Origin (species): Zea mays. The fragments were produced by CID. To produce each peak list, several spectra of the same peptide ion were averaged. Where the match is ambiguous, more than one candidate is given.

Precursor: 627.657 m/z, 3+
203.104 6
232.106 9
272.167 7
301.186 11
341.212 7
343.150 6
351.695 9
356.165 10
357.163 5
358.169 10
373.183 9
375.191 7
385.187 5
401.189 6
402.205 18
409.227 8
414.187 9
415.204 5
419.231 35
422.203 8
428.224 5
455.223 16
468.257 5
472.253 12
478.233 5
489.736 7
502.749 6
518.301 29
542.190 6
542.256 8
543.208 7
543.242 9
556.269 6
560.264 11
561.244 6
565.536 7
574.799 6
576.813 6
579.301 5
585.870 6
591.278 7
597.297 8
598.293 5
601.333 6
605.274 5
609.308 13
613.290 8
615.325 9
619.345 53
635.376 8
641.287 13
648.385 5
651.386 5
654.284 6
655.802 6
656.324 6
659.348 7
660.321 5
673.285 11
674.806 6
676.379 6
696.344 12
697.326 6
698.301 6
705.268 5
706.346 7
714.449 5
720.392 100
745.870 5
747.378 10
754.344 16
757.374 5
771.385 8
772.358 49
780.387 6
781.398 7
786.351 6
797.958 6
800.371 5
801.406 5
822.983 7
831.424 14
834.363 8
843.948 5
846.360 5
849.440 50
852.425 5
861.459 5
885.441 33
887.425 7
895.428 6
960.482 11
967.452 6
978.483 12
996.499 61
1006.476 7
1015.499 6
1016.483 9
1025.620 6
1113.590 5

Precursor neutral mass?
The neutral mass is 1879.949 Da, from (m/z − 1.00728) × 3.

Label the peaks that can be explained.
y(2) +PR	272.17
y(3) +F	419.23
y(4) +V	518.30
y(5) +T	619.35
y(6) +T	720.39
y(7) +E	849.44
y(8) +F	996.50
b(3) +QML	373.18
b(4) +V	472.25
b(8)	772.36
b(9) +I	885.44
y(3)-NH3	402.21
y(5)-H2O	601.33
y(6)-H2O²⁺	351.70
y(7)-H2O	831.42
y(8)-H2O	978.48
y(10)-H2O²⁺	574.80
y(13)-H2O²⁺	696.34
y(14)-H2O²⁺	745.87
b(3)-NH3	356.17
b(4)-NH3	455.22
b(6)-NH3	641.29
b(7)-H2O	697.33
b(7)-NH3	698.30
b(8)-H2O	754.34
a(2)	232.11
int(TT)	203.10
int(VN[Deamidated]AG)	343.15
int(GGIF)	375.19
b(3)-NH3 isotope	357.16

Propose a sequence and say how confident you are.
1. QMLVN[Deamidated]AGGIFETTVFPR	very strong

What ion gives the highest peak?
The peak at m/z 720.392 is the ion y(6), which here means the last 6 residues (TTVFPR), charge 1+.

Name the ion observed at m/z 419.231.
m/z 419.231 = y(3); the last 3 residues (FPR), charge 1+.